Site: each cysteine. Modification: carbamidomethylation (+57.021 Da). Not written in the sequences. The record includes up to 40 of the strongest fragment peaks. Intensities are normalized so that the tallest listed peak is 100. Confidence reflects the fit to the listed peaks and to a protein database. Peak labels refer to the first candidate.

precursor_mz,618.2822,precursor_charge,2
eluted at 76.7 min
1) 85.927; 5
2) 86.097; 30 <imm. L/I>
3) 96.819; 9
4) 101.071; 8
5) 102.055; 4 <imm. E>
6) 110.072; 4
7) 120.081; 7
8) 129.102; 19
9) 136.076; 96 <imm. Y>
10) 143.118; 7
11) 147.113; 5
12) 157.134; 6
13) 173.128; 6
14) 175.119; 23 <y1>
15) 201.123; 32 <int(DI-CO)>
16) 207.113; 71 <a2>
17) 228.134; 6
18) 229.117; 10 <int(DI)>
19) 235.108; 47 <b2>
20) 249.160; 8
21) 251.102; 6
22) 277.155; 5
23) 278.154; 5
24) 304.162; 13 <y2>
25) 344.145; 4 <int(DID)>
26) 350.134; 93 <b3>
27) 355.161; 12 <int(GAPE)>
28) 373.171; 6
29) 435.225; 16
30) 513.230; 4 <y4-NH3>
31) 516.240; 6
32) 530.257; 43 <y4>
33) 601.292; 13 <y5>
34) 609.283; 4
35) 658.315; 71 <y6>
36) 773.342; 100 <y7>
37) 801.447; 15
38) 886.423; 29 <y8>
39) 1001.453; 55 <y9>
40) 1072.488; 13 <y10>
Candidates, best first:
1. YADIDGAPEER | 99%
Modifications: none
Chemical formula: C52H78N14O21
Precursor mass error: +2.6 ppm
Intensity explained: 84%
Neutral mass: 1234.550 Da
Residues the ladder does not order: P8-E9

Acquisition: Sample conditions: organism: Synechococcus; treatment: uninfected. Digest: trypsin. Fragmentation was carried out by HCD, with Q Exactive as the instrument.